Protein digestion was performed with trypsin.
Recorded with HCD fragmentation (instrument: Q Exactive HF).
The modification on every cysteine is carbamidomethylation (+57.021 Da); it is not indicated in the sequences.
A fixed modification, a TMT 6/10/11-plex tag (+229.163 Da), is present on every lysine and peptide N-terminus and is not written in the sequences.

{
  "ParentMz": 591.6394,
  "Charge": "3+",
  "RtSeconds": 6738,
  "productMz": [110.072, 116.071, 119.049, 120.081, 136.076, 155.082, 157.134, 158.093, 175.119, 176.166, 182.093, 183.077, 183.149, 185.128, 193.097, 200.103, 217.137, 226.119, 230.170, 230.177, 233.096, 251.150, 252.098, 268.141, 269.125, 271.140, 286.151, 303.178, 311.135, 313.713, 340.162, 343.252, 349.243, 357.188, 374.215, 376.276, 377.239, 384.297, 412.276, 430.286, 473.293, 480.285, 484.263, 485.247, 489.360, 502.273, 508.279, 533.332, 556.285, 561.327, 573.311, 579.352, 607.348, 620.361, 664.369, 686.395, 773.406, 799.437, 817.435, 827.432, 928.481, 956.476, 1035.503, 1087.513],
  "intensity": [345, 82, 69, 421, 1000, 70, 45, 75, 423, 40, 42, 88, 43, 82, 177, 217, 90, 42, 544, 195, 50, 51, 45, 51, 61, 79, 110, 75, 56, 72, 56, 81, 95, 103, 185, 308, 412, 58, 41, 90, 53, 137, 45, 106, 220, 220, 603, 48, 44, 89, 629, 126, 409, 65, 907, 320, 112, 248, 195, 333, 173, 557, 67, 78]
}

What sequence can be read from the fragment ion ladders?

Converting the precursor at m/z 591.6394 (3+) to neutral mass gives 1771.896 Da.

In the y series, reading runs from the C-terminus and begins at water plus a proton (19.018):
y1 175.119: +156.101 = R
y2 303.178: +128.059 = Q
y3 374.215: +71.037 = A
y4 502.273: +128.058 = Q
y5 573.311: +71.038 = A
y6 686.395: +113.084 = L/I
y7 817.435: +131.040 = M
Spacing between the final y ion and MH+: 955.47 = residues left unassigned

b series, N-terminal end first, starting from the mass of a proton (1.007):
b1 377.239: +376.232 = F with the terminal +229.16
b2 508.279: +131.040 = M
b3 607.348: +99.069 = V
b4 664.369: +57.021 = G
b5 827.432: +163.063 = Y
b6 956.476: +129.044 = E
b7 1087.513: +131.037 = M

The peptide matched here is FMVGYEMLAQAQR; its mass is calculated as 1771.895 Da. Caveat: nothing in these steps tells L from I.

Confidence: 99%
Matched peaks: 175.119 -> y1 +R, 303.178 -> y2 +Q, 374.215 -> y3 +A, 502.273 -> y4 +Q, 573.311 -> y5 +A, 686.395 -> y6 +L, 817.435 -> y7 +M, 377.239 -> b1 +F, 508.279 -> b2 +M, 607.348 -> b3 +V, 664.369 -> b4 +G, 827.432 -> b5 +Y, 956.476 -> b6 +E, 1087.513 -> b7 +M, 158.093 -> y1-NH3, 286.151 -> y2-NH3, 357.188 -> y3-NH3, 484.263 -> y4-H2O, 485.247 -> y4-NH3, 556.285 -> y5-NH3, 349.243 -> a1, 480.285 -> a2, 579.352 -> a3, 799.437 -> a5, 928.481 -> a6, 157.134 -> internal-LA-CO, 185.128 -> internal-LA, 200.103 -> internal-AQ, 271.140 -> internal-AQA, 120.081 -> Imm-F, 136.076 -> Imm-Y, 230.170 -> tag ion